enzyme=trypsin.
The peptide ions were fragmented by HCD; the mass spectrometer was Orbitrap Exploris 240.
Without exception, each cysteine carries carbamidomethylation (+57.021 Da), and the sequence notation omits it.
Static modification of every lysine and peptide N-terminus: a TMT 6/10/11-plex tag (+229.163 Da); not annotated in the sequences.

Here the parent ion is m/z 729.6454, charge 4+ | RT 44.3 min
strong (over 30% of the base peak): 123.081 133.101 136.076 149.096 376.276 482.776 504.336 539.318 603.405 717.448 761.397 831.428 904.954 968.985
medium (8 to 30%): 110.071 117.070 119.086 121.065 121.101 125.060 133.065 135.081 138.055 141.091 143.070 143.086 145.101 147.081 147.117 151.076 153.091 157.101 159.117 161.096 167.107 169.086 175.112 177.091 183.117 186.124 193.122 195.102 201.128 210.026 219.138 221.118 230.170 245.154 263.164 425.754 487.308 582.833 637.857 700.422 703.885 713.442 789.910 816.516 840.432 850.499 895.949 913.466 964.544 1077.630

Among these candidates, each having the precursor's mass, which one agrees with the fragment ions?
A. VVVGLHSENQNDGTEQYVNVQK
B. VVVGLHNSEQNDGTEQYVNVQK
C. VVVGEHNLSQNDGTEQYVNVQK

Candidate C, VVVGEHNLSQNDGTEQYVNVQK.

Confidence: near certain
Assignments:
110.071  immonium H
136.076  immonium Y
230.170  cleaved tag
376.276  y1
425.754  b6^2+
482.776  b7^2+
487.308  y2-NH3
504.336  y2
539.318  b8^2+
582.833  b9^2+
603.405  y3
637.857  b10-H2O^2+
700.422  y4-NH3
703.885  b11^2+
713.442  b5
717.448  y4
761.397  b12^2+
789.910  b13^2+
816.516  y5
831.428  b14-H2O^2+
840.432  b14^2+
850.499  b6
895.949  b15-H2O^2+
904.954  b15^2+
964.544  b7
968.985  b16^2+
1077.630  b8